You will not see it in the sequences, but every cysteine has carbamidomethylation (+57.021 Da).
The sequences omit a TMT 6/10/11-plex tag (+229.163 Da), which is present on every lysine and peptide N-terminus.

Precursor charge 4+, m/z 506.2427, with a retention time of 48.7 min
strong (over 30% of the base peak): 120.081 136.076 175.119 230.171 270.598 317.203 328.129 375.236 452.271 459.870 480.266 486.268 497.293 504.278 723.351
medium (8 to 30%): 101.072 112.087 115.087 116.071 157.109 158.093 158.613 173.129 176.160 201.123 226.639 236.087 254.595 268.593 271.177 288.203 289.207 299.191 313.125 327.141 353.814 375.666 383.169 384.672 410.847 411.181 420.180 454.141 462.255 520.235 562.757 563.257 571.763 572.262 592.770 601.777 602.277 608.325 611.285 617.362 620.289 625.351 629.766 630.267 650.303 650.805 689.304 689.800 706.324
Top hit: not identified
Observed mass: 2020.942 Da

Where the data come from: The sample was taken from Mus musculus. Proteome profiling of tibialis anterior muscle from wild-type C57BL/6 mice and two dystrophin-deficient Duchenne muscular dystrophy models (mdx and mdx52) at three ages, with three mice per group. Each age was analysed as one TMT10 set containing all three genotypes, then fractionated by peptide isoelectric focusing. The sample: strain: C57BL/6 background; material: tibialis anterior muscle; health: mixed: healthy and Duchenne muscular dystrophy models; time: 16 weeks of age; multiplexed genotypes: wild type, mdx, mdx52 (3 mice each); fraction: IEF fraction 32. Protease: trypsin. Fragmentation was carried out by HCD, with Q Exactive as the instrument.